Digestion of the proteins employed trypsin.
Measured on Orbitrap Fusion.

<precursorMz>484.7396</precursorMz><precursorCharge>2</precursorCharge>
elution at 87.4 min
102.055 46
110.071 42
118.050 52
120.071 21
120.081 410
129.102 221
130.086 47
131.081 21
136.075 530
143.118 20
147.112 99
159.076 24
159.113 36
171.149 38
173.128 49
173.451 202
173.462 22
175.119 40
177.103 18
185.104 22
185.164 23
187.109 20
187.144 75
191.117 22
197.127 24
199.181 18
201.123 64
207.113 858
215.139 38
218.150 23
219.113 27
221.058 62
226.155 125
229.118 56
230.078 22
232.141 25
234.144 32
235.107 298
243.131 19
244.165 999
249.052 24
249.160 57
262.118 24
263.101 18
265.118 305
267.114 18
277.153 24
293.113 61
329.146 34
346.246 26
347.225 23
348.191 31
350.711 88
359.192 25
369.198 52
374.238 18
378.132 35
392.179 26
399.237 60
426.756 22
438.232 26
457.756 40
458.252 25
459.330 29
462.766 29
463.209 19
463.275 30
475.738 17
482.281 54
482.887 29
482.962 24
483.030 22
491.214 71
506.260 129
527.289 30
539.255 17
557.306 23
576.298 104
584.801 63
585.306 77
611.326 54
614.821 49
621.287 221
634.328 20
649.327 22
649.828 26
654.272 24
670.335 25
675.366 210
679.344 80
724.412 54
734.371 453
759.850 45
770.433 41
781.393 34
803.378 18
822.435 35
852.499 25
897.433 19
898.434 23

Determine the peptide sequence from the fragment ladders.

The precursor, m/z 484.7396 with charge state 2+, has neutral mass 967.465 Da.

y series read C-terminus first; origin at water plus a proton (19.018):
y1 147.112: +128.094 = K
y2 244.165: +97.053 = P
y3 359.192: +115.027 = D
y4 506.260: +147.068 = F
y5 621.287: +115.027 = D
y6 734.371: +113.084 = L/I
y7 897.433: +163.062 = Y
Intact peptide (MH+) less the final y ion: 71.04 = A

b ladder (N-terminus first), start = proton (1.007):
b2 235.107: +234.100 = tentatively A + Y, or F + S, or H + P, order unknown
b3 348.191: +113.084 = L/I

The peptide AYLDFDPK is the match, with a theoretical mass of 967.465 Da. The steps do not tell L from I, so the letters chosen there are not shown by the ladders.

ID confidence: 99%
Identified fragments:
F immonium: 120.081
y1-H2O: 129.102
y1-NH3: 130.086
Y immonium: 136.075
y1: 147.112
int. LD-CO: 201.123
a2: 207.113
y2-H2O: 226.155
int. LD: 229.118
b2: 235.107
y2: 244.165
int. YL-CO: 249.160
int. DF: 263.101
int. YL: 277.153
b3: 348.191
y3: 359.192
int. DFD: 378.132
int. YLD: 392.179
precursor-H2O 2+: 475.738
int. LDFD: 491.214
y4: 506.260
y5: 621.287
y6: 734.371
y7: 897.433